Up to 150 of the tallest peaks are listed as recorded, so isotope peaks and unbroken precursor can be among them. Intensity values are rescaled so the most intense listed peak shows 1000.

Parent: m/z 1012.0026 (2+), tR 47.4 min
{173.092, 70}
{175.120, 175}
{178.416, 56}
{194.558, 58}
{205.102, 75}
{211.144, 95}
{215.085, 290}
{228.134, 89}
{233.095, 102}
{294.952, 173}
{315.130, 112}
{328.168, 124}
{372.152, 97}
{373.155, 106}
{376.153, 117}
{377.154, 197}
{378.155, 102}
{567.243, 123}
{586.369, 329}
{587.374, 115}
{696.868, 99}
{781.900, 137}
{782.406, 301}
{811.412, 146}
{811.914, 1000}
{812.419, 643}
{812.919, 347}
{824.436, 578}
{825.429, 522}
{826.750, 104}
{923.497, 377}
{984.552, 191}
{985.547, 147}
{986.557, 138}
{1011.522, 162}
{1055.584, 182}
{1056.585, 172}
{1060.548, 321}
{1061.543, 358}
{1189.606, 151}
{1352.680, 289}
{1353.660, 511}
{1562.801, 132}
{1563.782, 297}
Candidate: MTIN[+0.9840]PIYEHVGYTTLNR
Confidence in the match: very high
PTMs: deamidation on N4
Chemical formula: C90H139N23O28S
Monoisotopic mass: 2021.9881 Da
Precursor mass error: +1.3 ppm
Bonds covered: 8 of 16
Source protein: N-chimaerin (CHN1, P15882)
Position in protein: 137-153
Order taken from the database: M1-T2, I3-N4, P5-I6, G11-N16
Peaks accounted for: 824.436: y7+, 923.497: y8+, 1061.543: y9+ iso1, 1060.548: y9+, 215.085: b2-H2O+, 1352.680: y11+, 175.120: y1+, 1189.606: y10+, 781.900: y13++, 1562.801: y13+, 328.168: b3-H2O+, 233.095: b2+, 205.102: a2+

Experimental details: Organism: Homo sapiens. Protease used: trypsin. The method of fragmentation was HCD.